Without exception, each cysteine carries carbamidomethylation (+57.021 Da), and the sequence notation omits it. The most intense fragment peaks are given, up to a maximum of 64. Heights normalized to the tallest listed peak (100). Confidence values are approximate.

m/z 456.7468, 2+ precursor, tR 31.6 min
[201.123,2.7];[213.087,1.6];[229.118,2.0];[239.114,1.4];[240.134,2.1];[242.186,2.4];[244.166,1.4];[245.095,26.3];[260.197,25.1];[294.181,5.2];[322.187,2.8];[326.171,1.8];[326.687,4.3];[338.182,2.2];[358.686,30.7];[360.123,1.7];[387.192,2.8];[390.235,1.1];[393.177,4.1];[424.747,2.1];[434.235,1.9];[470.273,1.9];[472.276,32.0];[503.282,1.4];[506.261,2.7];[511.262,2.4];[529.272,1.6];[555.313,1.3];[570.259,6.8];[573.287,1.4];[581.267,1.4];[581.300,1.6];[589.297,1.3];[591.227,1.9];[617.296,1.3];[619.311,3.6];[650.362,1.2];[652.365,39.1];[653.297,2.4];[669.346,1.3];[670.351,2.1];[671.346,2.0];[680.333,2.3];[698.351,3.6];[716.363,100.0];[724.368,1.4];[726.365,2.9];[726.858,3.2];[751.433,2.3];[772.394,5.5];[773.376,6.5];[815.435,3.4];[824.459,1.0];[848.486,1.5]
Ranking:
1. PVPM[Oxidation]PDLK: almost certain, 99%
Theoretical neutral mass: 911.4786 Da
Error: +0.4 ppm
Matched intensity: 82%
Peptide ends: one end was not made by the enzyme
Peak labels: [(260.197, "y2"), (472.276, "y4"), (619.311, "y5"), (716.363, "y6"), (358.686, "y6(2+)"), (815.435, "y7"), (294.181, "b3"), (653.297, "b6"), (242.186, "y2-H2O"), (555.313, "y5-CH4SO"), (652.365, "y6-CH4SO"), (698.351, "y6-H2O"), (326.687, "y6-CH4SO(2+)"), (751.433, "y7-CH4SO"), (589.297, "b6-CH4SO"), (424.747, "precursor-CH4SO(2+)"), (201.123, "internal DL-CO"), (213.087, "internal PD"), (229.118, "internal DL"), (245.095, "internal PM[Oxidation]"), (326.171, "internal PDL"), (360.123, "internal M[Oxidation]PD"), (570.259, "internal PM[Oxidation]PDL")]

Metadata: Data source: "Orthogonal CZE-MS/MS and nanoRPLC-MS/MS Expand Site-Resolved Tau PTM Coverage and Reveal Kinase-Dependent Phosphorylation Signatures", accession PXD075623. Species sampled: Homo sapiens. The sample: material: recombinant tau protein; treatment: GSK3β in vitro phosphorylation; tau isoform: 2N4R. Digestion: trypsin. The instrument was Orbitrap Exploris 480, and the fragmentation method was HCD.